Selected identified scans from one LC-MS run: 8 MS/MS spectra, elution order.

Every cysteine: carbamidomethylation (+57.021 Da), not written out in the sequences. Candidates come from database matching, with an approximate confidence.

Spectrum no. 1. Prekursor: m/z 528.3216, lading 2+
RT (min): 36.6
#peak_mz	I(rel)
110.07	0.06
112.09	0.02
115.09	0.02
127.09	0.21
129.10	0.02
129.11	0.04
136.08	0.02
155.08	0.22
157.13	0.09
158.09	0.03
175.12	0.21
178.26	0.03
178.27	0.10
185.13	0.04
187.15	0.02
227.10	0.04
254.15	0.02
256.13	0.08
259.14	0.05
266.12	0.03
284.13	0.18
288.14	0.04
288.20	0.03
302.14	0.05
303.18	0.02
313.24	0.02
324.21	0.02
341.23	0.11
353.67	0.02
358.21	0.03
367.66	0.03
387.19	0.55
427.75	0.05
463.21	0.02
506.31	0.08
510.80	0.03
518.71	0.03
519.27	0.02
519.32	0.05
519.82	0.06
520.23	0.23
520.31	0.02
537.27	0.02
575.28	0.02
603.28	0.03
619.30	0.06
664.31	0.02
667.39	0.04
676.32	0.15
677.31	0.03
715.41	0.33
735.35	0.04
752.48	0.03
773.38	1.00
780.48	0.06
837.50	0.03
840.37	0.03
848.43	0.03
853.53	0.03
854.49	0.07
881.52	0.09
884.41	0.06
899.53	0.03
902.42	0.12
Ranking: {"AIRPQTITR": "99%"}
What each peak is: 175.12 is y1 | 715.41 is y6 | 358.21 is y6++ | 185.13 is b2 | 341.23 is b3 | 667.39 is b6 | 780.48 is b7 | 881.52 is b8 | 158.09 is y1-NH3 | 259.14 is y2-NH3 | 854.49 is y7-NH3 | 427.75 is y7-NH3++ | 324.21 is b3-NH3 | 157.13 is a2 | 313.24 is a3 | 752.48 is a7 | 853.53 is a8 | 519.32 is parent-H2O++ | 112.09 is imm R-NH3 | 519.82 is parent-H2O++ M+1

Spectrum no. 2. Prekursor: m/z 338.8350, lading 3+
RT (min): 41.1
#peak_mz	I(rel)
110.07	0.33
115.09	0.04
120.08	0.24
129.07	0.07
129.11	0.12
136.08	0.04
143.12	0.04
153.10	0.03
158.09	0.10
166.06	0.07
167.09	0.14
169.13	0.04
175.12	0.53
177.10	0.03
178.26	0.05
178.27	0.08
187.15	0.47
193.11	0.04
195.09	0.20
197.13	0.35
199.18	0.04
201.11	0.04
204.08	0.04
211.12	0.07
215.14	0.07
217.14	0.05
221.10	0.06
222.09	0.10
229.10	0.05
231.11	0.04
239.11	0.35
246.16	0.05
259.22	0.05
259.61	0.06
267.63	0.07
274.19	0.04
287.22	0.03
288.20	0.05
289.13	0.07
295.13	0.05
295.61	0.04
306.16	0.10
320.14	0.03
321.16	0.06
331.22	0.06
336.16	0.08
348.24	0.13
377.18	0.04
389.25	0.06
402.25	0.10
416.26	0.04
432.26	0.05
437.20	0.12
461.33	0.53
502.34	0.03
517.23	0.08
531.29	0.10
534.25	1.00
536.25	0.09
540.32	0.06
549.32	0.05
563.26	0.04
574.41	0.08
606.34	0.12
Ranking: {"ELTHPMMR": "99%"}
What each peak is: 175.12 is y1 | 306.16 is y2 | 437.20 is y3 | 534.25 is y4 | 267.63 is y4++ | 336.16 is y5++ | 158.09 is y1-NH3 | 289.13 is y2-NH3 | 517.23 is y4-NH3 | 215.14 is a2 | 110.07 is imm H

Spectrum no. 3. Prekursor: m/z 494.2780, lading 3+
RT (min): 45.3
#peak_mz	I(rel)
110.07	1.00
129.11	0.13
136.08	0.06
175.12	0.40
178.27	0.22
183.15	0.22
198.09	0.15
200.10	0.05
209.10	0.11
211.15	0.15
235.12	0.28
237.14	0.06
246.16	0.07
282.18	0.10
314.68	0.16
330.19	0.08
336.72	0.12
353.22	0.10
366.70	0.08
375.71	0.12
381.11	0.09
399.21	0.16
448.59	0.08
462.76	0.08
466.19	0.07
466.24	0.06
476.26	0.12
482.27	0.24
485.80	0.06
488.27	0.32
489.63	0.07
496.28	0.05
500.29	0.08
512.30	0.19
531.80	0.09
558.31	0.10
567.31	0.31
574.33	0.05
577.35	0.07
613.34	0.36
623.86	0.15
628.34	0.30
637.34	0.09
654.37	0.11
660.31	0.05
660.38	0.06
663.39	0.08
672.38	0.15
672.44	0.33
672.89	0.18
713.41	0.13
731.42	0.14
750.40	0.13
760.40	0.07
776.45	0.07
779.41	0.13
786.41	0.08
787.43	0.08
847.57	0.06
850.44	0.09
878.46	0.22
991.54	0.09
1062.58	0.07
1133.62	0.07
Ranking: {"HPLAALGAHTISHR": "99%"}
What each peak is: 175.12 is y1 | 399.21 is y3 | 512.30 is y4 | 613.34 is y5 | 750.40 is y6 | 375.71 is y6++ | 878.46 is y8 | 991.54 is y9 | 496.28 is y9++ | 1062.58 is y10 | 531.80 is y10++ | 1133.62 is y11 | 567.31 is y11++ | 623.86 is y12++ | 672.38 is y13++ | 448.59 is y13+++ | 235.12 is b2 | 660.38 is b7 | 731.42 is b8 | 366.70 is y6-H2O++ | 558.31 is y11-H2O++ | 663.39 is y13-H2O++ | 330.19 is b3-H2O | 713.41 is b8-H2O | 476.26 is b10-H2O++ | 488.27 is parent-H2O+++ | 183.15 is int PL-CO | 209.10 is int AH | 211.15 is int PL | 282.18 is int PLA | 353.22 is int PLAA | 110.07 is imm H | 672.89 is y13++ M+1

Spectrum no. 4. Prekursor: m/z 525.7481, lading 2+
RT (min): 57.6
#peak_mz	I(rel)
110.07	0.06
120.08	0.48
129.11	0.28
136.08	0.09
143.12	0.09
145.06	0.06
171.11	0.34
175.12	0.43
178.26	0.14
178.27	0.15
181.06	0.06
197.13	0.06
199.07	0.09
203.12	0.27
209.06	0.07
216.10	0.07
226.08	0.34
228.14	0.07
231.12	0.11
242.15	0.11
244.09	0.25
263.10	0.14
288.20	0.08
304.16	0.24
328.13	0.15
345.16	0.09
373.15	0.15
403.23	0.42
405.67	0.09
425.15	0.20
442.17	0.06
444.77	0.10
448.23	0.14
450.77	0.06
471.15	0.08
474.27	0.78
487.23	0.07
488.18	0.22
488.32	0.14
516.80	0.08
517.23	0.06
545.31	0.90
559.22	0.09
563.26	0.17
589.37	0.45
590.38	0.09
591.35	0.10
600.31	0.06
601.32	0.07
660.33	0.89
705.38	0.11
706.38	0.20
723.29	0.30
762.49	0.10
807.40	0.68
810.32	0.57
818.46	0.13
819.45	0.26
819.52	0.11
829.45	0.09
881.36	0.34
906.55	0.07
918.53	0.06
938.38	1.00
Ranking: {"ENFDAAVER": "99%"}
What each peak is: 175.12 is y1 | 304.16 is y2 | 403.23 is y3 | 474.27 is y4 | 545.31 is y5 | 660.33 is y6 | 807.40 is y7 | 244.09 is b2 | 226.08 is b2-H2O | 373.15 is b3-H2O | 488.18 is b4-H2O | 559.22 is b5-H2O | 216.10 is a2 | 517.23 is parent-NH3++ | 143.12 is int AV-CO | 171.11 is int AV | 242.15 is int AAV | 263.10 is int FD | 120.08 is imm F

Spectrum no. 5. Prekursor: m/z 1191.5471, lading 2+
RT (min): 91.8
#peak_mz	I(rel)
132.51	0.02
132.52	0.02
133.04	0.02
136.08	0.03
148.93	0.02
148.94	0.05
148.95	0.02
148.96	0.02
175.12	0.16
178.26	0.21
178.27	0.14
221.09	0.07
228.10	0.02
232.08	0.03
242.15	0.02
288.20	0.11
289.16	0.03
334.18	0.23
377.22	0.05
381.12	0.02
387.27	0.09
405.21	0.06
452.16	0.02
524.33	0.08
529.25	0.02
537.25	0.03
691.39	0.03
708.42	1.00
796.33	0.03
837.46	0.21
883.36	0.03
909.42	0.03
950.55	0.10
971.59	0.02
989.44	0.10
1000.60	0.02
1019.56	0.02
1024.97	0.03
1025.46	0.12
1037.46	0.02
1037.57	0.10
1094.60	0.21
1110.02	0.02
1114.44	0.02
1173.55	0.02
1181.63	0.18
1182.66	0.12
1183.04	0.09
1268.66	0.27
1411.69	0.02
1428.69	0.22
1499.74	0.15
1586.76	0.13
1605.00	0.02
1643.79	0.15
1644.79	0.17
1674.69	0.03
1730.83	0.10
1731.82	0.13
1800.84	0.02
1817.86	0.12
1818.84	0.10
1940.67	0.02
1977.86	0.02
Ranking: {"YGIACSSGSACSSGSLEPSHVLR": "99%"}
What each peak is: 175.12 is y1 | 288.20 is y2 | 387.27 is y3 | 524.33 is y4 | 708.42 is y6 | 837.46 is y7 | 950.55 is y8 | 1037.57 is y9 | 1094.60 is y10 | 1181.63 is y11 | 1268.66 is y12 | 1428.69 is y13 | 1499.74 is y14 | 1586.76 is y15 | 1643.79 is y16 | 1730.83 is y17 | 1817.86 is y18 | 909.42 is y18++ | 1977.86 is y19 | 989.44 is y19++ | 1024.97 is y20++ | 1110.02 is y22++ | 221.09 is b2 | 334.18 is b3 | 405.21 is b4 | 796.33 is b8 | 883.36 is b9 | 1114.44 is b11 | 1674.69 is b17 | 691.39 is y6-NH3 | 1019.56 is y9-H2O | 1800.84 is y18-NH3 | 377.22 is a4 | 1183.04 is parent-NH3++ | 232.08 is int AC | 242.15 is int GIA | 133.04 is imm C(cam) | 136.08 is imm Y | 1644.79 is y16 M+1

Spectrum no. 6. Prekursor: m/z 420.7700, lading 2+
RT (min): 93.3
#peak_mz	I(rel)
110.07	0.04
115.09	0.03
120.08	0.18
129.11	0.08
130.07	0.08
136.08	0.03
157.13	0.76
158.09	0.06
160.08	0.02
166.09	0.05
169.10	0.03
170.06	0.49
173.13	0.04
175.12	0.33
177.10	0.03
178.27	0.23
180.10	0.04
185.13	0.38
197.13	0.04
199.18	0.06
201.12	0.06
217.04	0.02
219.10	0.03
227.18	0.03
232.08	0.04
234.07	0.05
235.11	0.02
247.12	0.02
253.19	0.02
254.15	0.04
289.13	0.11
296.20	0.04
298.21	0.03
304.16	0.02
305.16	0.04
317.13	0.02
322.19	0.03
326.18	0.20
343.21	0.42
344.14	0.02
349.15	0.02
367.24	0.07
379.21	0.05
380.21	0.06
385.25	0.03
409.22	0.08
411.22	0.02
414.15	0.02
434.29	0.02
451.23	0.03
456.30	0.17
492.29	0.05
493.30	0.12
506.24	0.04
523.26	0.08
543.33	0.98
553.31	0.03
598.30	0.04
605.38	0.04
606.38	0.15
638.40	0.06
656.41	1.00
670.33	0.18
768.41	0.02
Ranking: {"ALLSIPAR": "99%"}
What each peak is: 175.12 is y1 | 343.21 is y3 | 456.30 is y4 | 543.33 is y5 | 656.41 is y6 | 185.13 is b2 | 298.21 is b3 | 385.25 is b4 | 158.09 is y1-NH3 | 326.18 is y3-NH3 | 638.40 is y6-H2O | 367.24 is b4-H2O | 157.13 is a2 | 169.10 is int PA | 173.13 is int LS-CO | 199.18 is int LL-CO | 201.12 is int LS | 227.18 is int LL

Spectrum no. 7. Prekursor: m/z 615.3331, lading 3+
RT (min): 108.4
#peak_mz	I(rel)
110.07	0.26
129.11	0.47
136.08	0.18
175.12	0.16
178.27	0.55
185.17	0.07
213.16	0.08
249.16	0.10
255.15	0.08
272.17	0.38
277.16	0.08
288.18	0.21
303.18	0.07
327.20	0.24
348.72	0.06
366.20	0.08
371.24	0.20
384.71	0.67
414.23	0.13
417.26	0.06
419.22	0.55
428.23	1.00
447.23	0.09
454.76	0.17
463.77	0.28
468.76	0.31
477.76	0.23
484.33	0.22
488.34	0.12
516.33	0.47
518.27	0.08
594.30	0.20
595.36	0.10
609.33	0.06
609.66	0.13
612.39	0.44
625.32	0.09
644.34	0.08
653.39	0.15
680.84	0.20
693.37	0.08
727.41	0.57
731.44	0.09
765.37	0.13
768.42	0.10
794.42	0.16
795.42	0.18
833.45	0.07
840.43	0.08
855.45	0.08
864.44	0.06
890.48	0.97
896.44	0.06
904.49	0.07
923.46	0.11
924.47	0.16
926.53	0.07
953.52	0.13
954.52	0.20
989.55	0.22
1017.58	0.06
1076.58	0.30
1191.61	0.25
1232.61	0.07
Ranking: {"RLFVHDSVYDQLVPR": "99%"}
What each peak is: 175.12 is y1 | 272.17 is y2 | 371.24 is y3 | 484.33 is y4 | 612.39 is y5 | 727.41 is y6 | 890.48 is y7 | 989.55 is y8 | 1076.58 is y9 | 1191.61 is y10 | 417.26 is b3 | 516.33 is b4 | 653.39 is b5 | 327.20 is b5++ | 768.42 is b6 | 384.71 is b6++ | 855.45 is b7 | 428.23 is b7++ | 954.52 is b8 | 477.76 is b8++ | 1232.61 is b10 | 680.84 is b11++ | 255.15 is y2-NH3 | 595.36 is y5-NH3 | 419.22 is b7-H2O++ | 468.76 is b8-H2O++ | 488.34 is a4 | 926.53 is a8 | 609.33 is parent-H2O+++ | 609.66 is parent-NH3+++ | 185.17 is int LV-CO | 213.16 is int LV | 110.07 is imm H | 136.08 is imm Y

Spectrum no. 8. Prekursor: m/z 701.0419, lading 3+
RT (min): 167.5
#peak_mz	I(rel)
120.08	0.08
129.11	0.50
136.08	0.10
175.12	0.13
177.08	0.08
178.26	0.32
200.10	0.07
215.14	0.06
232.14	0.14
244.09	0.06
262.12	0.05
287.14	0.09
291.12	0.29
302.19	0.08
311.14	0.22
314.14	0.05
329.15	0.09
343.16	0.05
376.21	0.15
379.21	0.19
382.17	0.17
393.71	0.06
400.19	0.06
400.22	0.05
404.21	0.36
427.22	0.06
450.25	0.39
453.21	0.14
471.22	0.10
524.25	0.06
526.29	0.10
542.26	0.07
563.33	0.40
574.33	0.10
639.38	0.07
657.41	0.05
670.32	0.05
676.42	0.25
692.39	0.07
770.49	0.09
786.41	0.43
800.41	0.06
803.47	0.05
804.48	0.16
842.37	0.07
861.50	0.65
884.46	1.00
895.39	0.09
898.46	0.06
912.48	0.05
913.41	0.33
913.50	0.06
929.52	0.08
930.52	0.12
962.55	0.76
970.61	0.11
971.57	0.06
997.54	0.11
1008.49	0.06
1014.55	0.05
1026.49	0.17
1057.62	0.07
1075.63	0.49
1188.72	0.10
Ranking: {"EAQAAAQDGAILTGQLLAFGR": "99%"}
What each peak is: 175.12 is y1 | 232.14 is y2 | 379.21 is y3 | 450.25 is y4 | 563.33 is y5 | 676.42 is y6 | 804.48 is y7 | 861.50 is y8 | 962.55 is y9 | 1075.63 is y10 | 1188.72 is y11 | 329.15 is b3 | 400.19 is b4 | 471.22 is b5 | 542.26 is b6 | 670.32 is b7 | 842.37 is b9 | 913.41 is b10 | 1026.49 is b11 | 1057.62 is y10-H2O | 311.14 is b3-H2O | 382.17 is b4-H2O | 453.21 is b5-H2O | 524.25 is b6-H2O | 895.39 is b10-H2O | 1008.49 is b11-H2O | 200.10 is int AQ | 215.14 is int LT | 244.09 is int QD | 287.14 is int TGQ | 400.22 is int LTGQ | 120.08 is imm F

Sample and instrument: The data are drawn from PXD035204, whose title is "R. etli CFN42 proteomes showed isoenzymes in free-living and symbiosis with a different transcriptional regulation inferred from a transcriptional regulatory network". Biological source: Rhizobium etli CFN 42. The sample: strain: CFN42; material: bacteroids from root nodules; setting: symbiosis with Phaseolus vulgaris; time: 18 days post-inoculation. The protease here was trypsin. Mass spectrometer: LTQ. Fragmentation method: HCD.